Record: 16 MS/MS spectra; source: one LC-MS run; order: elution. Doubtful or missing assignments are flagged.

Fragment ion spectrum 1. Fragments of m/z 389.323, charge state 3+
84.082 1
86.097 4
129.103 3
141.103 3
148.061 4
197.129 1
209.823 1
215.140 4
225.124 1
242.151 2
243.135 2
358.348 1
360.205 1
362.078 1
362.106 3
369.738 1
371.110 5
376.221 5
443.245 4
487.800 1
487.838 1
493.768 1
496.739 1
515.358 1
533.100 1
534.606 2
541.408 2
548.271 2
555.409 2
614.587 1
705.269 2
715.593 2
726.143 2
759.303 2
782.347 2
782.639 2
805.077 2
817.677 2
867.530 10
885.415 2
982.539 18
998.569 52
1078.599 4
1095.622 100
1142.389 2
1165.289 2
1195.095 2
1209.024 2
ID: unassigned

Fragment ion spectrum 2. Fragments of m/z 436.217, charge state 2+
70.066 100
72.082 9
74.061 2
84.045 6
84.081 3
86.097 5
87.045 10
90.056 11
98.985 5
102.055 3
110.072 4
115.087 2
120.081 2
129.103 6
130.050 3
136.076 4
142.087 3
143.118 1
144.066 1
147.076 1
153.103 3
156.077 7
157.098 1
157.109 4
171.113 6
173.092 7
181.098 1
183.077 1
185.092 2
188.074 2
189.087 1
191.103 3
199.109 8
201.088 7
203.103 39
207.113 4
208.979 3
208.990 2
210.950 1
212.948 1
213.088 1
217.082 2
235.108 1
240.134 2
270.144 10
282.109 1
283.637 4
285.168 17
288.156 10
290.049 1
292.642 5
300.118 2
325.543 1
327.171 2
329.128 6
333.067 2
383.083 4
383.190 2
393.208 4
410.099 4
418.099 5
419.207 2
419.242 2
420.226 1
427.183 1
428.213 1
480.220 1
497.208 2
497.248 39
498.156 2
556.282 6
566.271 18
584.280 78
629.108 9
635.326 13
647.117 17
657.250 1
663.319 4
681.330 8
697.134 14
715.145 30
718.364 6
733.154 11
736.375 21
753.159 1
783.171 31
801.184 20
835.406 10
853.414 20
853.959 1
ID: RQPDSPTA
Certainty: 90%
Formula: C35H58N12O14
Source protein: Myb-binding protein 1A (MYBBP1A, Q9BQG0)
Order not fixed by the main ion series: R1-Q2, P3-D4
Fragment annotation: {"P immonium": 70.066, "b5": 584.280, "b4": 497.248, "b5-H2O": 566.271, "b2": 285.168, "y1": 90.056, "y3-H2O": 270.144, "y3": 288.156, "int. PT": 199.109, "b6": 681.330, "y2-H2O": 173.092, "a5": 556.282, "int. PT-CO": 171.113, "Q-NH3 immonium": 84.045, "b5^2": 292.642, "b5-H2O^2": 283.637, "b6-H2O": 663.319, "y2": 191.103, "int. SP": 185.092, "int. PDS": 300.118, "T immonium": 74.061, "int. PDS-H2O": 282.109, "int. PD": 213.088, "b4-NH3": 480.220, "int. SP-CO": 157.098, "int. PT-H2O": 181.098}

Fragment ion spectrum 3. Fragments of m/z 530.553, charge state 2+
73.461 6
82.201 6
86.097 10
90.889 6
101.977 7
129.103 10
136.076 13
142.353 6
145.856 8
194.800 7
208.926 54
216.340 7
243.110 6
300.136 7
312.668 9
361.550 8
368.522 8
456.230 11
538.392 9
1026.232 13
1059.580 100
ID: no reliable match

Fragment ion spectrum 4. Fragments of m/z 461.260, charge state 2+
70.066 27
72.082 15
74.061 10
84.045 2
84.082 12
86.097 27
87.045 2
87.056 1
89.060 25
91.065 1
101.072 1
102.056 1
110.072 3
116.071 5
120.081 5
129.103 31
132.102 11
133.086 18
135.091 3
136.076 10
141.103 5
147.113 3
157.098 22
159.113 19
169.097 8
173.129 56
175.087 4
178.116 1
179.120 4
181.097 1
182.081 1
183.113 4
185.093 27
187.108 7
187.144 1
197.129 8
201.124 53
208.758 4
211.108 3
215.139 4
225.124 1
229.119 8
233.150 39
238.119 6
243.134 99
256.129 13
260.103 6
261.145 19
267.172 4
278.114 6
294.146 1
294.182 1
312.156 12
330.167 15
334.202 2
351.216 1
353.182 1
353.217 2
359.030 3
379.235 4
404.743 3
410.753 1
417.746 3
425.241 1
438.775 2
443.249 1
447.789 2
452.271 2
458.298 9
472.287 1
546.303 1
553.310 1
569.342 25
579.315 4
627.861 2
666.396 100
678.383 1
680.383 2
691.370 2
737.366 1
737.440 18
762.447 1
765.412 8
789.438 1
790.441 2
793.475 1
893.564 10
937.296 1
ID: SPAPPSRPL
Certainty: 60%
Not ruled out: SPAPPRPSL [30%]
Fragment annotation (first sequence): {"y6": 666.396, "P immonium": 70.066, "L/I immonium": 86.097, "b2": 185.093, "y5": 569.342, "a2": 157.098, "y7": 737.440, "b3": 256.129, "y1": 132.102, "b3-H2O": 238.119, "y8^2": 417.746, "b4": 353.182, "y4": 472.287}

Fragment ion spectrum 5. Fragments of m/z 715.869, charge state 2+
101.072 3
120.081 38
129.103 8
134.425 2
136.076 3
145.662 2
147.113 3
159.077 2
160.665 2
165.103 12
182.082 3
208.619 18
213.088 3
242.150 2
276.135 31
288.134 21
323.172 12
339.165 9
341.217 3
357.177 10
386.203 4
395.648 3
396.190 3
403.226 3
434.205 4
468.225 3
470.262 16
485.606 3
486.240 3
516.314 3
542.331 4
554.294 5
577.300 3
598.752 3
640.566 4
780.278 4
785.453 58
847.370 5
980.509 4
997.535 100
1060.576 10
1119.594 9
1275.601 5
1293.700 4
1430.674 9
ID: GTFQPDPATIQQK
Certainty: 98%
Formula: C63H99N17O21
Source protein: F-box only protein 44 (FBXO44, Q9H4M3)
Order not fixed by the main ion series: G1-T2, F3-Q4, P5-D6, P7-T9
Fragment annotation: {"y9": 997.535, "y7": 785.453, "F immonium": 120.081, "int. FQ": 276.135, "b3-H2O": 288.134, "y1-H2O": 129.103, "y10-H2O^2": 554.294, "y9-NH3": 980.509, "b4": 434.205, "y3-NH3": 386.203, "Q immonium": 101.072, "y4": 516.314, "y3": 403.226, "int. PD": 213.088, "y1": 147.113, "b2": 159.077, "int. IQ": 242.150}

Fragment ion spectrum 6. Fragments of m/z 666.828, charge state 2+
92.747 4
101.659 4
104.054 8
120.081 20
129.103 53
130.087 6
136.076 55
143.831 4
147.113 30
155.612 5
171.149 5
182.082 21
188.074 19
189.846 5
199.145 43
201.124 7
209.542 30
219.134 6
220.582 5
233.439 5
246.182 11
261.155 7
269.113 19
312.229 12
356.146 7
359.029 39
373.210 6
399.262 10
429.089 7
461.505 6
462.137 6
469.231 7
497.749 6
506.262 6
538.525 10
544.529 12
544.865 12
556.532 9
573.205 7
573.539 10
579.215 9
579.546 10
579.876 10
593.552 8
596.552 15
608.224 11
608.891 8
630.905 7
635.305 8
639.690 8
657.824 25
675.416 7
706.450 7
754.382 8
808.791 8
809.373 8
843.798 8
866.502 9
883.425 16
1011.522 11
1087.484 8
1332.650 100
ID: GTYKETEFMVK
Certainty: 95%
Formula: C60H93N13O19S
Source protein: Ligand-dependent nuclear receptor-interacting factor 1 (LRIF1, Q5T3J3)
Order not fixed by the main ion series: G1-Y3, T6-E7, F8-M9
Fragment annotation: {"prec": 1332.650, "Y immonium": 136.076, "y1-H2O": 129.103, "y1": 147.113, "prec-H2O^2": 657.824, "F immonium": 120.081, "y7": 883.425, "y8": 1011.522, "y2": 246.182, "M immonium": 104.054, "y6": 754.382, "b9": 1087.484, "b7": 809.373, "y1-NH3": 130.087, "y8^2": 506.262, "y8-NH3^2": 497.749}

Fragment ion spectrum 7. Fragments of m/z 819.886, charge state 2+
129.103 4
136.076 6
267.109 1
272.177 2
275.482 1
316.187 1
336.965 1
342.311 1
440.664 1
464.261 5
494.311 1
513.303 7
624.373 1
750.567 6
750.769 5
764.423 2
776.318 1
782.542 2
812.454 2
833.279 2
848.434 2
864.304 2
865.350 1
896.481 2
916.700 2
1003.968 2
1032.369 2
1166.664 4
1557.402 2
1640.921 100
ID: not identified

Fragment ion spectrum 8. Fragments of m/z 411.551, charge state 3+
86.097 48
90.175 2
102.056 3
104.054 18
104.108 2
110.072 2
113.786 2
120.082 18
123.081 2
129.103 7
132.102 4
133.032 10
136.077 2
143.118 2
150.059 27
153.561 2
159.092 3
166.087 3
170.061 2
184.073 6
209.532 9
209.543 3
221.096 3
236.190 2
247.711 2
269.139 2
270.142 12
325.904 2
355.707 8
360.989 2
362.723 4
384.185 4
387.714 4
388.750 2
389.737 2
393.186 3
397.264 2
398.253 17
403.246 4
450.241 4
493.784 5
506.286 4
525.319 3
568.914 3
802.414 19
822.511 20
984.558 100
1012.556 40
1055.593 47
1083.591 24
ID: unknown

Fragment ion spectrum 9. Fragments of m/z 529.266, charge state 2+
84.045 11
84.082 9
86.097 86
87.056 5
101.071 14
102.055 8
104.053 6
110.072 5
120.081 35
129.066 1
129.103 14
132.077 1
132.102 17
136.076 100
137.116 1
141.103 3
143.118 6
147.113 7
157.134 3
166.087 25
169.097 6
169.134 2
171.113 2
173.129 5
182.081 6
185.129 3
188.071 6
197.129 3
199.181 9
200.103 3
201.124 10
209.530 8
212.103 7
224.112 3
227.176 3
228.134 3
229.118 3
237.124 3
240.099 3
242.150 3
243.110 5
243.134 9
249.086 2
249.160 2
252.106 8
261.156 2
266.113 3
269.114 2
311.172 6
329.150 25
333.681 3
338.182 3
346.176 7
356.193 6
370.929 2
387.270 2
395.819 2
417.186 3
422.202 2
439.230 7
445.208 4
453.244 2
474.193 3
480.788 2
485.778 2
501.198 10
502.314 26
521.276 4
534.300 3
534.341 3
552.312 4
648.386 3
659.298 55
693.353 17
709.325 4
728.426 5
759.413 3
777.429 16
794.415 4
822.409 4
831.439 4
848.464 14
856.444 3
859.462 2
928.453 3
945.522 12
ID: unidentified

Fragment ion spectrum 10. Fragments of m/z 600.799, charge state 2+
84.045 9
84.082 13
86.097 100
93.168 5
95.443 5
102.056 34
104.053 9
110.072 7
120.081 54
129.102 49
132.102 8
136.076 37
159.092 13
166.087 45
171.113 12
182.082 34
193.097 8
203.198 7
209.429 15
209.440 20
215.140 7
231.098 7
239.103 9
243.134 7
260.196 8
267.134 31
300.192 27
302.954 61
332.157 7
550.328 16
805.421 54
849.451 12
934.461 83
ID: unknown

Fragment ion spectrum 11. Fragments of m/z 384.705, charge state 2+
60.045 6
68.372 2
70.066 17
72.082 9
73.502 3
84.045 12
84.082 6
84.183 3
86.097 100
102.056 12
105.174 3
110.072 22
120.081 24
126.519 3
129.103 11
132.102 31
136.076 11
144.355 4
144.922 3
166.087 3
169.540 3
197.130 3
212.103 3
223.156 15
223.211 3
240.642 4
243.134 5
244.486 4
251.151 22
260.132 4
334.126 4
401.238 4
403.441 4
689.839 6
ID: none found

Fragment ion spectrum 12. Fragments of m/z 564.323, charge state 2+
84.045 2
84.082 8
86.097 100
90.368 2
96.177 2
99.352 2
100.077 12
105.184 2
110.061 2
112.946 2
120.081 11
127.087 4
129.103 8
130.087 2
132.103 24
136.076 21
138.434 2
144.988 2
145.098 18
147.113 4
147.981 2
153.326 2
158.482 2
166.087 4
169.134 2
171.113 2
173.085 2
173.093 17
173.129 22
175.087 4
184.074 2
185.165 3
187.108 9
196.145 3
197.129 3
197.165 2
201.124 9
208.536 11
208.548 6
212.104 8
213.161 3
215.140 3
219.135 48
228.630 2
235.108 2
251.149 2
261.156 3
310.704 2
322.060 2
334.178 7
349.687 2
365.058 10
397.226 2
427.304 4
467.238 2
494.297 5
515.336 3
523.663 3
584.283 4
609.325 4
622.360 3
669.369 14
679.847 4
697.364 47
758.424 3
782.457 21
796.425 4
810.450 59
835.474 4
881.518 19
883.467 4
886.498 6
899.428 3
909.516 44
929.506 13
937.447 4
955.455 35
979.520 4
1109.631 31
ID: no peptide assigned

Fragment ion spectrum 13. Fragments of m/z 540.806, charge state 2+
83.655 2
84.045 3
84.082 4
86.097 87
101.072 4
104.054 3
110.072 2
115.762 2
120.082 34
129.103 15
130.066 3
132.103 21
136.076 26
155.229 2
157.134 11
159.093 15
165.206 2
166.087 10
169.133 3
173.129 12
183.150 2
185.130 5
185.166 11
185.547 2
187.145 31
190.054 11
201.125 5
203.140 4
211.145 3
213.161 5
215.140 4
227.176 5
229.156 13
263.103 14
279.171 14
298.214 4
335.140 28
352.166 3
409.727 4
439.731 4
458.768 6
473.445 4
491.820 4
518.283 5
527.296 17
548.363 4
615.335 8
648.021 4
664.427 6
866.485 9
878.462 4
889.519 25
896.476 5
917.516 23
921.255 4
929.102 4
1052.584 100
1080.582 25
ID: ALLQHLDSAL
Certainty: 60%
Fragment annotation: {"L/I immonium": 86.097, "y1": 132.103, "a2": 157.134, "b2": 185.130, "y5": 518.283, "y8": 896.476, "Q immonium": 101.072, "b3": 298.214, "y2": 203.140, "Q-NH3 immonium": 84.045, "H immonium": 110.072}

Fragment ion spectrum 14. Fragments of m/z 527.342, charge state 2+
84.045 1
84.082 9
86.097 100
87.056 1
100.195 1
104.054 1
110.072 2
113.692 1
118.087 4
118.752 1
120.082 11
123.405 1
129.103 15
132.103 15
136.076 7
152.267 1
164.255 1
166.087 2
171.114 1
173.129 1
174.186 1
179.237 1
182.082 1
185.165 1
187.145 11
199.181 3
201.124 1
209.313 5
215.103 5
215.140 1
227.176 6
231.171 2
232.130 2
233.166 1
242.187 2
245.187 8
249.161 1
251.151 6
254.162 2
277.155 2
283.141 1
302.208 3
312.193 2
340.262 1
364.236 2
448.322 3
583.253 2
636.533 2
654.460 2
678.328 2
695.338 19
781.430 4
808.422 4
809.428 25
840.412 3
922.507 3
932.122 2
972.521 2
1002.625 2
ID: unknown

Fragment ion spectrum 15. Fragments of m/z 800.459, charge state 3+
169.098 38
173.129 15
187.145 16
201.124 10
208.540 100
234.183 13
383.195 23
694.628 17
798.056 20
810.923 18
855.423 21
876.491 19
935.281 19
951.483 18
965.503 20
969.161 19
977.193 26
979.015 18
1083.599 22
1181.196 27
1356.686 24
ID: unknown

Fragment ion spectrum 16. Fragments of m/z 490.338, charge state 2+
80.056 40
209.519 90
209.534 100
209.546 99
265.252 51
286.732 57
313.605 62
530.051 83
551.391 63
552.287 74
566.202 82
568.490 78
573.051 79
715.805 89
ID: no reliable match

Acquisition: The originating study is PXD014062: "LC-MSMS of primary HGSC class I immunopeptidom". Source organism: Homo sapiens. Survey of the MHC class I immunopeptidome of primary high-grade serous ovarian cancer tumors to find tumor-specific antigens, including those from non-exonic and aberrantly expressed sequences. Each tumor was analysed separately, with some tumors injected twice; there are no treatment or control groups. The workflow contained no protease digestion step. Tandem mass spectra were obtained on Q Exactive HF.